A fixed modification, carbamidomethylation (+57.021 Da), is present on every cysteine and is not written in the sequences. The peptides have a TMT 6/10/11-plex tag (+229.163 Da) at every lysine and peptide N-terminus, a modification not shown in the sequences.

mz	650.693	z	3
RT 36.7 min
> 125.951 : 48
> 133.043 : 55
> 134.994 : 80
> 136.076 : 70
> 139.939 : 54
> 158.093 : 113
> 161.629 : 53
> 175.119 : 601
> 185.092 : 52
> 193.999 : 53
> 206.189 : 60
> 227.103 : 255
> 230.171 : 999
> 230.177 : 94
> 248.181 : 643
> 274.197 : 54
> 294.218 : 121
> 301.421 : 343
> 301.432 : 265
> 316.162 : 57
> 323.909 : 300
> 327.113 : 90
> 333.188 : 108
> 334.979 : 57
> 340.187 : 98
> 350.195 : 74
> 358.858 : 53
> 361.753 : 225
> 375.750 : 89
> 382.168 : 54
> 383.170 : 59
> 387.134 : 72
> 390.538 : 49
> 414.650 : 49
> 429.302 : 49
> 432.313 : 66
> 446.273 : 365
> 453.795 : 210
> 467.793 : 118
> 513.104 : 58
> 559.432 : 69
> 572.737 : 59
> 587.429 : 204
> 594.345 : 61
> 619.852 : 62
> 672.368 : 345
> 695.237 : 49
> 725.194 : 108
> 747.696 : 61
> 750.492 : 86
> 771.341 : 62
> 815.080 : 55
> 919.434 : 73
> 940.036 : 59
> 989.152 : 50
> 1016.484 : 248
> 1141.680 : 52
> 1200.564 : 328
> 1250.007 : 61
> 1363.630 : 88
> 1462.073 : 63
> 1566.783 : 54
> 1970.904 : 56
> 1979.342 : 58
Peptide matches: {"KYPSPSCPEIASR": 0.99}
Matched intensity: 49% | Bonds covered: 8 of 12 | Source protein: Centrosome-associated protein ALMS1 (Alms1, Q8K4E0) | Location: 2046-2058 | Protein's organism: Mus musculus
Peak identities:
> 125.951 : 48 [?]
> 133.043 : 55 [Imm-C(cam)]
> 134.994 : 80 [?]
> 136.076 : 70 [Imm-Y]
> 139.939 : 54 [?]
> 158.093 : 113 [y1-NH3]
> 161.629 : 53 [?]
> 175.119 : 601 [y1]
> 185.092 : 52 [?]
> 193.999 : 53 [?]
> 206.189 : 60 [?]
> 227.103 : 255 [?]
> 230.171 : 999 [intact tag]
> 230.177 : 94 [?]
> 248.181 : 643 [?]
> 274.197 : 54 [?]
> 294.218 : 121 [b1 2+]
> 301.421 : 343 [?]
> 301.432 : 265 [?]
> 316.162 : 57 [y3-NH3]
> 323.909 : 300 [?]
> 327.113 : 90 [?]
> 333.188 : 108 [y3]
> 334.979 : 57 [?]
> 340.187 : 98 [int(PEI)]
> 350.195 : 74 [?]
> 358.858 : 53 [?]
> 361.753 : 225 [?]
> 375.750 : 89 [b2 2+]
> 382.168 : 54 [?]
> 383.170 : 59 [?]
> 387.134 : 72 [int(CPE)]
> 390.538 : 49 [?]
> 414.650 : 49 [?]
> 429.302 : 49 [?]
> 432.313 : 66 [?]
> 446.273 : 365 [y4]
> 453.795 : 210 [?]
> 467.793 : 118 [b4 2+]
> 513.104 : 58 [?]
> 559.432 : 69 [a1]
> 572.737 : 59 [?]
> 587.429 : 204 [b1]
> 594.345 : 61 [?]
> 619.852 : 62 [?]
> 672.368 : 345 [y6]
> 695.237 : 49 [?]
> 725.194 : 108 [?]
> 747.696 : 61 [?]
> 750.492 : 86 [b2]
> 771.341 : 62 [?]
> 815.080 : 55 [?]
> 919.434 : 73 [y8]
> 940.036 : 59 [?]
> 989.152 : 50 [?]
> 1016.484 : 248 [y9]
> 1141.680 : 52 [?]
> 1200.564 : 328 [y11]
> 1250.007 : 61 [?]
> 1363.630 : 88 [y12]
> 1462.073 : 63 [?]
> 1566.783 : 54 [?]
> 1970.904 : 56 [?]
> 1979.342 : 58 [?]

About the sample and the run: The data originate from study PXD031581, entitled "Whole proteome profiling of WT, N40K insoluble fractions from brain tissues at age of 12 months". The specimen is from Mus musculus. Sample conditions: run type: fraction series; material: hippocampus; time: 12 months of age; extract: RIPA-insoluble fraction (8 M urea, 2% SDS); tmt mix: wild type and N40K transgenic; fraction: 15. Digestion was done with trypsin. MS2 spectra: HCD, acquired on Q Exactive HF.